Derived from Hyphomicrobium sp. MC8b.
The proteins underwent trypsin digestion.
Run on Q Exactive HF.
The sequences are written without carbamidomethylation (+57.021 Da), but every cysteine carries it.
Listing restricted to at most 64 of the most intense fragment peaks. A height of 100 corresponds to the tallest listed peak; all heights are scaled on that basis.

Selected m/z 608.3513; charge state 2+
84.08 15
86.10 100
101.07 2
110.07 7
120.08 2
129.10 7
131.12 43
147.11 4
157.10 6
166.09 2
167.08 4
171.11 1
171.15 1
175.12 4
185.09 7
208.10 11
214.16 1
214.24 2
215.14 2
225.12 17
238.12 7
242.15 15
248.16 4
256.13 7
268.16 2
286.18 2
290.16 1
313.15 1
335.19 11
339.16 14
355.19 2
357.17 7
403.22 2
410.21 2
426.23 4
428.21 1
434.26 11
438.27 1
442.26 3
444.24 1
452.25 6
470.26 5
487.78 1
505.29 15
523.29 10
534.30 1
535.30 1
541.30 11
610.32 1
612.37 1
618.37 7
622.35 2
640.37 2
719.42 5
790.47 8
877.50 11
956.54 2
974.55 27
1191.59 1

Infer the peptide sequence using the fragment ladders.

Precursor neutral mass is 1214.688 Da (m/z 608.3513, charge state 2+).

The y series is read from the C-terminus and starts from water plus a proton (19.018):
y1 147.11: +128.09 = K
y2 248.16: +101.05 = T
y3 335.19: +87.03 = S
y4 434.26: +99.07 = V
y5 505.29: +71.03 = A
y6 618.37: +113.08 = L/I
y7 719.42: +101.05 = T
y8 790.47: +71.05 = A
y9 877.50: +87.03 = S
y10 974.55: +97.05 = P
Interval from the last y ion to the full peptide (MH+): 241.15 = a gap (could be L/I + Q, in either order)

Here is the b series, read from the N-terminus and starting from a proton (1.007):
b2 242.15: +241.14 = a gap (could be L/I + Q, in either order)
b4 426.23: +184.08 = a gap (could be P + S, in either order)

Putting the steps together: [gap 241.14]PSATLAVSTK. This is not a full sequence. Mass does not tell L from I, so L stands for either.

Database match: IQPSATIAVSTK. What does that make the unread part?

- IQ: calculated 241.143, observed 241.14
Whole peptide: calculated 1214.687 Da, measured 1214.688.

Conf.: confident
What each peak is:
147.11  y1
248.16  y2
335.19  y3
434.26  y4
505.29  y5
618.37  y6
719.42  y7
790.47  y8
877.50  y9
974.55  y10
487.78  y10(2+)
242.15  b2
426.23  b4
129.10  y1-H2O
956.54  y10-H2O
225.12  b2-NH3
214.16  a2
157.10  int(PS-CO)
167.08  int(PS-H2O)
171.11  int(AV)
185.09  int(PS)
215.14  int(TI)
238.12  int(PSA-H2O)
256.13  int(PSA)
268.16  int(ATI-H2O)
286.18  int(ATI)
313.15  int(QPS)
357.17  int(PSAT)
470.26  int(PSATI)
541.30  int(PSATIA)
84.08  K-NH3 immonium
86.10  L/I immonium
101.07  Q immonium